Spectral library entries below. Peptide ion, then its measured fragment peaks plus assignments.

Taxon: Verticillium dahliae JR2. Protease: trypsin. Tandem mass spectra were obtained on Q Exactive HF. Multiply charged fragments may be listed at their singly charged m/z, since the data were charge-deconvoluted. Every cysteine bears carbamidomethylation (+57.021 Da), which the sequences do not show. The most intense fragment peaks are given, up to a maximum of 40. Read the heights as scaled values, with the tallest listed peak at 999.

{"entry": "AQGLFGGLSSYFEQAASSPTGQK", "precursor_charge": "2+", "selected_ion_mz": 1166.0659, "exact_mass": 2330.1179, "moz": [183.078, 200.103, 203.113, 240.097, 257.124, 299.174, 325.188, 332.193, 342.214, 370.209, 375.205, 401.218, 429.212, 433.239, 472.260, 486.242, 489.281, 530.293, 543.253, 617.328, 663.666, 677.404, 704.357, 775.399, 832.684, 846.433, 866.392, 957.457, 974.485, 1103.530, 1250.589, 1251.552, 1413.663, 1414.646, 1500.677, 1570.694, 1587.738, 1757.827, 1814.856, 1961.905], "rel": [41, 281, 54, 65, 547, 42, 84, 85, 257, 77, 60, 45, 52, 46, 52, 54, 52, 999, 89, 370, 45, 49, 463, 357, 43, 334, 59, 97, 208, 296, 309, 52, 286, 93, 272, 53, 568, 99, 411, 328], "ann": ["b2-NH3+", "b2+", "", "b3-NH3+", "b3+", "QGL internal", "", "y3+", "a4+", "b4+", "GLFG internal", "", "", "y4+", "", "", "", "y5+", "", "y6+", "", "", "y7+", "y8+", "", "y9+", "", "y10-NH3+", "y10+", "y11+", "y12+", "", "y13+", "", "y14+", "y15-NH3+", "y15+", "y17+", "y18+", "y19+"]}
Assignment confidence: 0.99

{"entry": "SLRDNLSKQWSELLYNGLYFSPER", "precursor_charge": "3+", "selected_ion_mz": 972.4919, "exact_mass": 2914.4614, "moz": [384.187, 401.214, 488.248, 521.789, 522.285, 635.316, 648.309, 671.379, 699.380, 779.400, 786.416, 798.378, 803.434, 911.451, 914.505, 957.513, 968.486, 1024.551, 1042.561, 1082.524, 1228.607, 1229.595, 1245.590, 1247.582, 1304.666, 1332.508, 1358.674, 1444.692, 1471.768, 1472.750, 1529.812, 1600.819, 1601.801, 1670.877, 1687.816, 1688.806, 1689.845, 1873.906, 1874.892, 2898.430], "rel": [41, 51, 160, 44, 49, 138, 88, 108, 230, 90, 304, 416, 87, 45, 281, 433, 443, 145, 115, 675, 95, 80, 999, 107, 167, 96, 668, 46, 158, 130, 126, 76, 44, 77, 104, 147, 39, 41, 91, 68], "ann": ["y3-NH3+", "y3+", "y4+", "b9++", "", "y5+", "", "a6+", "b6+", "b13++", "b7+", "y6+", "", "y7+", "b8+", "", "y8+", "b9-H2O+", "b9+", "y9+", "", "", "y10+", "", "", "", "y11+", "b12+", "y12+", "", "", "y13+", "", "b14+", "y14+", "y14+ isotope", "", "y15+", "", ""]}
Assignment confidence: 0.99

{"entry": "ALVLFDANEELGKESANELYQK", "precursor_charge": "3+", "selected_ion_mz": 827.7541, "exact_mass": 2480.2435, "moz": [175.120, 185.129, 185.165, 213.160, 233.164, 239.176, 242.149, 244.109, 257.160, 258.145, 261.158, 263.103, 275.171, 280.606, 284.196, 292.129, 438.233, 493.360, 551.317, 794.413, 819.360, 912.454, 952.473, 969.463, 978.505, 1043.489, 1066.555, 1081.514, 1089.524, 1149.552, 1209.604, 1266.619, 1379.721, 1508.765, 1519.544, 1620.664, 2198.049, 4021.021], "rel": [51, 999, 226, 215, 39, 179, 44, 68, 159, 216, 55, 44, 97, 36, 668, 70, 297, 38, 56, 56, 50, 50, 92, 145, 48, 73, 40, 131, 43, 42, 49, 392, 64, 78, 48, 49, 156, 212], "ann": ["", "b2+", "LV-CO internal", "LV internal", "LF-CO internal", "", "", "", "y2-H2O+", "y2-NH3+", "LF internal", "FD internal", "y2+", "", "b3+", "YQ internal", "y3+", "", "y4+", "y6+", "", "", "y8+", "y17++", "", "", "", "y9+", "", "", "y10+", "y11+", "y12+", "y13+", "", "", "y19+", ""]}
Assignment confidence: 0.99

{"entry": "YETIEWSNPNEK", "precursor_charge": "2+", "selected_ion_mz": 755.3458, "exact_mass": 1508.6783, "moz": [129.102, 136.076, 136.088, 147.113, 159.092, 169.134, 184.108, 187.145, 202.085, 212.103, 213.087, 215.140, 231.097, 265.118, 276.155, 293.114, 326.170, 341.148, 344.182, 350.134, 358.140, 376.151, 390.198, 394.161, 461.240, 469.240, 470.226, 487.252, 489.235, 505.194, 584.269, 601.294, 688.327, 727.406, 874.406, 985.432, 1003.446, 1116.539, 1117.520, 1217.582], "rel": [54, 806, 27, 26, 59, 58, 25, 367, 77, 83, 91, 161, 27, 670, 64, 762, 62, 102, 89, 75, 25, 534, 48, 373, 70, 54, 149, 999, 86, 25, 60, 231, 400, 51, 562, 131, 708, 142, 82, 236], "ann": ["y1-H2O+", "Y immonium", "", "y1+", "W immonium", "", "NP-CO internal", "TI-CO internal", "", "NP internal", "ET-H2O internal", "TI internal", "ET internal", "a2+", "y2+", "b2+", "ETI-H2O internal", "PNE internal", "ETI internal", "", "", "b3-H2O+", "y3+", "b3+", "", "y4-H2O+", "y4-NH3+", "y4+", "b4-H2O+", "", "y5-NH3+", "y5+", "y6+", "", "y7+", "y8-H2O+", "y8+", "y9+", "", "y10+"]}
Assignment confidence: 0.99

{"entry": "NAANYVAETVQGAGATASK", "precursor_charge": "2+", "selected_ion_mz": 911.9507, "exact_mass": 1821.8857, "moz": [136.076, 158.093, 186.088, 234.144, 250.119, 257.124, 278.114, 349.151, 354.139, 371.167, 377.181, 406.228, 472.184, 489.207, 506.235, 517.203, 534.216, 534.296, 571.250, 588.279, 599.242, 605.316, 616.269, 633.300, 662.347, 687.311, 772.388, 773.375, 790.402, 889.468, 990.530, 991.519, 1119.561, 1172.593, 1190.603, 1289.674, 1290.660, 1347.416, 1452.719, 1566.768], "rel": [60, 105, 358, 59, 59, 265, 58, 95, 59, 183, 56, 122, 41, 113, 118, 102, 257, 130, 111, 130, 41, 47, 112, 53, 369, 43, 42, 168, 204, 145, 295, 44, 406, 58, 999, 360, 158, 56, 201, 40], "ann": ["Y immonium", "a2+", "b2+", "y2+", "NY-CO internal", "b3+", "NY internal", "ANY internal", "b4-NH3+", "b4+", "NYV internal", "y4+", "", "", "", "b5-NH3+", "", "y6+", "", "", "", "y7+", "b6-NH3+", "b6+", "y8+", "b7-NH3+", "y9-H2O+", "y9-NH3+", "y9+", "y10+", "y11+", "", "y12+", "y13-H2O+", "y13+", "y14+", "", "", "y15+", "y16+"]}
Assignment confidence: 0.99